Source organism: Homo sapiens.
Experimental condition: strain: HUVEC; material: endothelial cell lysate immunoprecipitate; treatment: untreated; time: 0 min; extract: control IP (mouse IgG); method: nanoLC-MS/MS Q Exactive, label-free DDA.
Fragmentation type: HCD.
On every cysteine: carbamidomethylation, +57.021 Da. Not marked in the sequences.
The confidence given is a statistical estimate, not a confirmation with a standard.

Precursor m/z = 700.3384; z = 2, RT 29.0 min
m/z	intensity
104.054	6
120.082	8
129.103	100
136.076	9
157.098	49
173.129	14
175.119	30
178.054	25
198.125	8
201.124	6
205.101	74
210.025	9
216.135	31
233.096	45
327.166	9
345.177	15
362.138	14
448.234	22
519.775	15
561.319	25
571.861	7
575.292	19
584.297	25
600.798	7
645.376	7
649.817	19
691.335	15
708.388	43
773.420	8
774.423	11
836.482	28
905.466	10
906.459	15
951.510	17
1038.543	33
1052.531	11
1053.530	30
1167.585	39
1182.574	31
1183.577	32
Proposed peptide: TMESDKFICIR
Estimated probability: 0.90
Monoisotopic mass: 1398.6636 Da
Explained intensity: 52%
Backbone bonds with an ion: 9 of 10
Labelled peaks:
a2	205.101
b2	233.096
y5	708.388
y9	1167.585
y8	1038.543
y1	175.119
y6	836.482
y9^2+	584.297
y4	561.319
y3	448.234
y9-18^2+	575.292
y10^2+	649.817
y7	951.510
y8^2+	519.775
precursor-18^2+	691.335
b3	362.138
Imm-F	120.082
Imm-M	104.054